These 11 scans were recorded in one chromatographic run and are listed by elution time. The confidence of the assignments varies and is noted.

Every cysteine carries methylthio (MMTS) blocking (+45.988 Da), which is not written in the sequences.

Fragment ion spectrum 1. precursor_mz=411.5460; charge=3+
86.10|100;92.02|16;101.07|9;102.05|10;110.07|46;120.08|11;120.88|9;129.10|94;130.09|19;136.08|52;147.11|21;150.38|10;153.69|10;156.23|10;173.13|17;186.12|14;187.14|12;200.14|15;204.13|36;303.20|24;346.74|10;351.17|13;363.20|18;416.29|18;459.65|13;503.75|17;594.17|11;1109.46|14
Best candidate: not identified
Neutral mass: 1231.616 Da

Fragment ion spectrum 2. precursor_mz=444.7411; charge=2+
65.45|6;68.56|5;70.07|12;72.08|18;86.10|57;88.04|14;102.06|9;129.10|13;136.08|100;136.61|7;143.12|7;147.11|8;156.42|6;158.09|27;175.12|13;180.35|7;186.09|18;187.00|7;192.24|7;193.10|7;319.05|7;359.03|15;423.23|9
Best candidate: no confident match
Neutral mass: 887.468 Da

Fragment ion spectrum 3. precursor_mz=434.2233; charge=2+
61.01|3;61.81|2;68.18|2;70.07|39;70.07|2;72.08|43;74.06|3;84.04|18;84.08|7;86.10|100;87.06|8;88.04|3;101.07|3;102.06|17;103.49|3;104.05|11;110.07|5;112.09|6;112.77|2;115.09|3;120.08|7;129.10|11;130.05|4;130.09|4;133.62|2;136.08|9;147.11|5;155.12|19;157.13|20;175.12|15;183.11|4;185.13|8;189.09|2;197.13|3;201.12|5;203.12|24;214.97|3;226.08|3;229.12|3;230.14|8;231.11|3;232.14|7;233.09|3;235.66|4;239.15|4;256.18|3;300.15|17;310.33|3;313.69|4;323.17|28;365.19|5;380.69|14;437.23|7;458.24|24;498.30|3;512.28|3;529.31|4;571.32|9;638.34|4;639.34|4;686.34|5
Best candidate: unknown
Neutral mass: 866.432 Da

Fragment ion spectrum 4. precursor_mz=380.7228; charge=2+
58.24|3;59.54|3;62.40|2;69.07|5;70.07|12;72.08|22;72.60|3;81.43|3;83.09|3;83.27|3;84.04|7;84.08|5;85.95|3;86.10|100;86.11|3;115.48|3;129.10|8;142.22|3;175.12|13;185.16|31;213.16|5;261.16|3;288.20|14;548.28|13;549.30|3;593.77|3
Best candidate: no peptide assigned
Neutral mass: 759.431 Da

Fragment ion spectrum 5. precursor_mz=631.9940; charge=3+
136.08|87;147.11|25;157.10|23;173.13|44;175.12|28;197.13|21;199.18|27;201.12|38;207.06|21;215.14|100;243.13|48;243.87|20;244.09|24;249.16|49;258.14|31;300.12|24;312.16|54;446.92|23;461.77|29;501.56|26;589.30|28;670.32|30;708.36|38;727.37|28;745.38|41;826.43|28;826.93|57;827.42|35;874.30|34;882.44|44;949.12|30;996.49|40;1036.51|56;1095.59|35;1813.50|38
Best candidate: LESLLNEVNHNLNQEK - 90%
Mods: none; Molecular formula: C80H132N24O29; Neutral mass: 1892.960 Da
Annotation:
136.08|87 "unknown";147.11|25 "y_1";157.10|23 "unknown";173.13|44 "unknown";175.12|28 "unknown";197.13|21 "unknown";199.18|27 "unknown";201.12|38 "unknown";207.06|21 "unknown";215.14|100 "a_2";243.13|48 "b_2";243.87|20 "unknown";244.09|24 "unknown";249.16|49 "unknown";258.14|31 "y_2-18";300.12|24 "unknown";312.16|54 "b_3-18";446.92|23 "unknown";461.77|29 "unknown";501.56|26 "unknown";589.30|28 "unknown";670.32|30 "unknown";708.36|38 "unknown";727.37|28 "y_6-18";745.38|41 "y_6";826.43|28 "y_14(2+)";826.93|57 "unknown";827.42|35 "unknown";874.30|34 "unknown";882.44|44 "y_7";949.12|30 "unknown";996.49|40 "y_8";1036.51|56 "unknown";1095.59|35 "unknown";1813.50|38 "unknown"

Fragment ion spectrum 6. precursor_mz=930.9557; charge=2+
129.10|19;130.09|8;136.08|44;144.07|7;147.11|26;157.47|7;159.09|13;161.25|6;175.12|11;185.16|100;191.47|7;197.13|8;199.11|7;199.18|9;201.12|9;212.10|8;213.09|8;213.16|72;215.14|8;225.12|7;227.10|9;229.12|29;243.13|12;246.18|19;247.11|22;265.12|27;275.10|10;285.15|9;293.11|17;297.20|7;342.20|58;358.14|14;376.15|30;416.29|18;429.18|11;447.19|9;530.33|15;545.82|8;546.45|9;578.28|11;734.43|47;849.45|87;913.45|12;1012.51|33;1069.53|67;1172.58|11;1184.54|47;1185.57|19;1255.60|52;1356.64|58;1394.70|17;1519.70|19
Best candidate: not identified
Neutral mass: 1859.897 Da

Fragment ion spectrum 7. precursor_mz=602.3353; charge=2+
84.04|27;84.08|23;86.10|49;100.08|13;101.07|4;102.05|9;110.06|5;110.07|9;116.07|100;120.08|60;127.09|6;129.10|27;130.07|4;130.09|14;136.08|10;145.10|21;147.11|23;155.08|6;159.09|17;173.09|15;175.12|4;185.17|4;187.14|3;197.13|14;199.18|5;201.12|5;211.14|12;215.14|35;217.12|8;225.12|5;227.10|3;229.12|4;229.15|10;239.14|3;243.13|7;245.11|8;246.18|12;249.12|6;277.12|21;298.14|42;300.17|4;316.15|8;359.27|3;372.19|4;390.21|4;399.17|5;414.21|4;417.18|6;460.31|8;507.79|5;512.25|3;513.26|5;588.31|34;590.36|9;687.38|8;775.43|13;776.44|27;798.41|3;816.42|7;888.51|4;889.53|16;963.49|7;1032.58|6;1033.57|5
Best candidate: unidentified
Neutral mass: 1202.656 Da

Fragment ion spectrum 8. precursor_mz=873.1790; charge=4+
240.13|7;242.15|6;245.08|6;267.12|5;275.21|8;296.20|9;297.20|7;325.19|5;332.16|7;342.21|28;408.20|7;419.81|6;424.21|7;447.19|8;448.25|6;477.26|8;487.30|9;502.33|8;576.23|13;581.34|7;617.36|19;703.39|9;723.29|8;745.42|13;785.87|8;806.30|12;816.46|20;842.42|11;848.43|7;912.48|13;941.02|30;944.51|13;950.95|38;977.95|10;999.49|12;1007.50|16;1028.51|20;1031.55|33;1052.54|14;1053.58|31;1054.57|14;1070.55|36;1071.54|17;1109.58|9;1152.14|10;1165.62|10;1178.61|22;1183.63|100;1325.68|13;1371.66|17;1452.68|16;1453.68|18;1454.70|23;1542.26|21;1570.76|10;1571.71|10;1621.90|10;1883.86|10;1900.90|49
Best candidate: no reliable match
Neutral mass: 3488.687 Da

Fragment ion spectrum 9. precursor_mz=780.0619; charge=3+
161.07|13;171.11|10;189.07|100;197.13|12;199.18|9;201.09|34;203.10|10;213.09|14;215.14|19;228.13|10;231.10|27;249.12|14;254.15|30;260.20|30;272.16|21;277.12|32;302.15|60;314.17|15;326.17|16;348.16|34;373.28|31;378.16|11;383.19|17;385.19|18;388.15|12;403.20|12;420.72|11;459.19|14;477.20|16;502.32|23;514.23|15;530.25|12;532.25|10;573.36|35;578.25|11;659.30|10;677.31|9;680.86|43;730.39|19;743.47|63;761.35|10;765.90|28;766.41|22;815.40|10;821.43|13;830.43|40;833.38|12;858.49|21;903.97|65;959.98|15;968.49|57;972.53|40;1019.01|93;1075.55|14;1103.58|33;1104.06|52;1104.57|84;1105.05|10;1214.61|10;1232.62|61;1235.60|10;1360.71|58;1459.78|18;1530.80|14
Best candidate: MGLCTSILQLHEDALLM[Oxidation]FIK - 40%; or MGLTCSILQLHEDALLM[Oxidation]FIK - 10%; or another sequence or form - 50%
These differ by one swap of neighbours.
Neutral mass: 2337.164 Da
Annotation under the best match:
161.07|13 "a_2";171.11|10 "unknown";189.07|100 "b_2";197.13|12 "unknown";199.18|9 "unknown";201.09|34 "unknown";203.10|10 "unknown";213.09|14 "unknown";215.14|19 "unknown";228.13|10 "unknown";231.10|27 "unknown";249.12|14 "unknown";254.15|30 "unknown";260.20|30 "y_2";272.16|21 "unknown";277.12|32 "unknown";302.15|60 "b_3";314.17|15 "unknown";326.17|16 "unknown";348.16|34 "unknown";373.28|31 "unknown";378.16|11 "unknown";383.19|17 "unknown";385.19|18 "unknown";388.15|12 "unknown";403.20|12 "unknown";420.72|11 "unknown";459.19|14 "unknown";477.20|16 "unknown";502.32|23 "unknown";514.23|15 "unknown";530.25|12 "unknown";532.25|10 "unknown";573.36|35 "unknown";578.25|11 "unknown";659.30|10 "unknown";677.31|9 "unknown";680.86|43 "unknown";730.39|19 "unknown";743.47|63 "unknown";761.35|10 "unknown";765.90|28 "unknown";766.41|22 "unknown";815.40|10 "unknown";821.43|13 "unknown";830.43|40 "unknown";833.38|12 "unknown";858.49|21 "unknown";903.97|65 "unknown";959.98|15 "unknown";968.49|57 "unknown";972.53|40 "unknown";1019.01|93 "y_17(2+)";1075.55|14 "y_18(2+)";1103.58|33 "unknown";1104.06|52 "y_19(2+)";1104.57|84 "y_19(2+) M+1";1105.05|10 "unknown";1214.61|10 "y_10-18";1232.62|61 "y_10";1235.60|10 "unknown";1360.71|58 "unknown";1459.78|18 "unknown";1530.80|14 "unknown"

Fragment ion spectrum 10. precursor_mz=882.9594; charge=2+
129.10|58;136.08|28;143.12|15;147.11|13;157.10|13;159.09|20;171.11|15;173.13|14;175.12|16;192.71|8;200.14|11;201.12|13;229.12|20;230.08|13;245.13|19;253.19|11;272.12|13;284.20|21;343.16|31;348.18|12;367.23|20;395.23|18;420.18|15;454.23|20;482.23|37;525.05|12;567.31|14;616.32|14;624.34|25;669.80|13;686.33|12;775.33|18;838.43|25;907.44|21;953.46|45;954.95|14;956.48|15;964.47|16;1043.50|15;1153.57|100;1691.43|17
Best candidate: unidentified
Neutral mass: 1763.904 Da

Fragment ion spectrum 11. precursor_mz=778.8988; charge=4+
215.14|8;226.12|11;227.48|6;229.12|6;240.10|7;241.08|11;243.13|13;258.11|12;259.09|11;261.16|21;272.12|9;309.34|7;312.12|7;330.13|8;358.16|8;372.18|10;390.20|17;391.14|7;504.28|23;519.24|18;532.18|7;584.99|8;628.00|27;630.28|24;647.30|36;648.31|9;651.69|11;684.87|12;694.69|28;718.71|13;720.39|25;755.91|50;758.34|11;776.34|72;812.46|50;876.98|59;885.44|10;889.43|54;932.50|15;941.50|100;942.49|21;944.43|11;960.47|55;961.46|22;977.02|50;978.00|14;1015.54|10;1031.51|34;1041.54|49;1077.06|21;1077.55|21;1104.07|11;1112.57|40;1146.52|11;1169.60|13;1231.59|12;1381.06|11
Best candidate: no peptide assigned
Neutral mass: 3111.566 Da

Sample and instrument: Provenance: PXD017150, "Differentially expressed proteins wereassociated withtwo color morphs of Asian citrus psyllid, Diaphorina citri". The origin of the sample is Diaphorina citri. The study compares protein profiles of blue and non-blue (gray and yellow) color morphs of the Asian citrus psyllid, which differ in flight capacity and in how efficiently they transmit the Huanglongbing-associated bacterium. It also asks how infection with that bacterium changes the abundance of immunity-related proteins in each morph. Protease: trypsin. The instrument in this experiment was Q Exactive.